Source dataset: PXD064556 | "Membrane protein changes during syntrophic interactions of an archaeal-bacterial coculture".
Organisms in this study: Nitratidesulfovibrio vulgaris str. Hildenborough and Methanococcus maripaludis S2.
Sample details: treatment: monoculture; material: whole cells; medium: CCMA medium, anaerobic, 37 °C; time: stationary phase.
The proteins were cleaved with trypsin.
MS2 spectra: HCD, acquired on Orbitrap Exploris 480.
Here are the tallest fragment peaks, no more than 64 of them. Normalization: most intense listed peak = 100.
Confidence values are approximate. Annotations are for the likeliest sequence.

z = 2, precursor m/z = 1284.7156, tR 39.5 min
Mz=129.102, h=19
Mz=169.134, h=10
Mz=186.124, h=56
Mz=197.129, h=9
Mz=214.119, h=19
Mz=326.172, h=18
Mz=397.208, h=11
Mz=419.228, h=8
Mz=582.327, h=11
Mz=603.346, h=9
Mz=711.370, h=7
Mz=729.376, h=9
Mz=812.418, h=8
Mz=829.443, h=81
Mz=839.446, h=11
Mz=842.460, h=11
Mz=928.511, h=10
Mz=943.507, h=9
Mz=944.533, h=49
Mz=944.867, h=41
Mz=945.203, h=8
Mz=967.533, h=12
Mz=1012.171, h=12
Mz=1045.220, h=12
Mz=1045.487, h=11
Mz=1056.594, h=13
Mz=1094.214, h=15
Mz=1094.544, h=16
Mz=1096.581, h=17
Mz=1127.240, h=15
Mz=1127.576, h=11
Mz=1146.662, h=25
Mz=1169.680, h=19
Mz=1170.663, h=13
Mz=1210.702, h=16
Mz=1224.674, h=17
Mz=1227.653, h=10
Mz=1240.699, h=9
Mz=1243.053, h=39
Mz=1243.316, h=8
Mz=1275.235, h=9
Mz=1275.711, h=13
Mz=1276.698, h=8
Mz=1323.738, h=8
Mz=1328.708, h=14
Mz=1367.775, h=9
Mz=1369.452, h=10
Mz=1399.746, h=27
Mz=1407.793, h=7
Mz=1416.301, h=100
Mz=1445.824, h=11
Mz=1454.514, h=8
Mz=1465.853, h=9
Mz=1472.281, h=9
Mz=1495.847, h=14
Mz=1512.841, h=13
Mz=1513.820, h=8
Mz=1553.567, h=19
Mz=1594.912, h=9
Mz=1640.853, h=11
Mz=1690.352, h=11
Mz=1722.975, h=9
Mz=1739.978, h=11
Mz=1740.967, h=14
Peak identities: 419.23 [y4], 603.35 [y6], 829.44 [y8], 928.51 [y9], 1227.65 [y12], 1328.71 [y13], 1399.75 [y14], 1512.84 [y15], 729.38 [b7], 842.46 [b8], 943.51 [b9], 1056.59 [b10], 1169.68 [b11], 1240.70 [b12], 1739.98 [b17], 129.10 [y1-H2O], 812.42 [y8-NH3], 711.37 [b7-H2O], 1323.74 [b13-H2O], 1722.98 [b17-NH3], 1275.71 [parent-H2O++], 326.17 [int. VPE], 397.21 [int. VPEA], 1740.97 [b17 isotope]
ID: VLKDGTDITLIATGELVPEALNASK
Confidence: highly likely
Modified residues: none | Monoisotopic mass: 2567.4058 Da | Error: +4.2 ppm | Explained intensity: 34% | Backbone bonds with an ion: 11 of 24 | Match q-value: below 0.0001 | Source protein: Transketoloase, C terminal half (MMP1113, Q6LY78) | Residues: 188-212 | Protein's organism: Methanococcus maripaludis | Measured neutral mass: 2567.417 Da | Residues the ladder does not order: V1-D7, G14-L16, P18-E19, A20-L21, N22-K25